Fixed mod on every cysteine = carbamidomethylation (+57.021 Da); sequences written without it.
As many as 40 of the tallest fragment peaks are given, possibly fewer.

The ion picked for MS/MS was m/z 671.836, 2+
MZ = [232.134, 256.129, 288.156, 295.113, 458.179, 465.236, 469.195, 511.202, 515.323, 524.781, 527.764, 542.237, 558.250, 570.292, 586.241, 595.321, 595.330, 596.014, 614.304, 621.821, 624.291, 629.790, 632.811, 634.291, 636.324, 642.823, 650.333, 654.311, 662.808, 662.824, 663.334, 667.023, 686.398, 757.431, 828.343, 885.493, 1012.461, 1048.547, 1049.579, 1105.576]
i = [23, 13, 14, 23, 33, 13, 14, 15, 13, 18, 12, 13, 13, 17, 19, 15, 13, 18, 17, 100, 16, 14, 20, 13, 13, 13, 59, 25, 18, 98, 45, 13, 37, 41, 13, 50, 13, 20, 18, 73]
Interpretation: [+43.0058]-GHGYQAGNAIVGR
Assignment confidence: highly likely, 85%
Monoisotopic mass: 1341.6538 Da; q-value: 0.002; Protein: Gelsolin-like domain-containing protein (NEF87_004609, A0ABY6HXS0); Order not fixed by the main ion series: G7-N8, A9-I10, V11-R13
Ions assigned:
295.113  b3
458.179  b4
524.781  y10^2+
586.241  b5
621.821  y12^2+
662.824  p-H2O^2+
686.398  y7
757.431  y8
828.343  b8
885.493  y9
1012.461  b10
1048.547  y10
1105.576  y11

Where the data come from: Organism of origin: Candidatus Lokiarchaeum ossiferum. Sample details: material: formaldehyde-crosslinked cell lysate; treatment: anti-Lokiactin antibody pull-down; extract: immunoprecipitation, on-bead digest. The peptides result from digestion with trypsin. Spectra were acquired on timsTOF HT.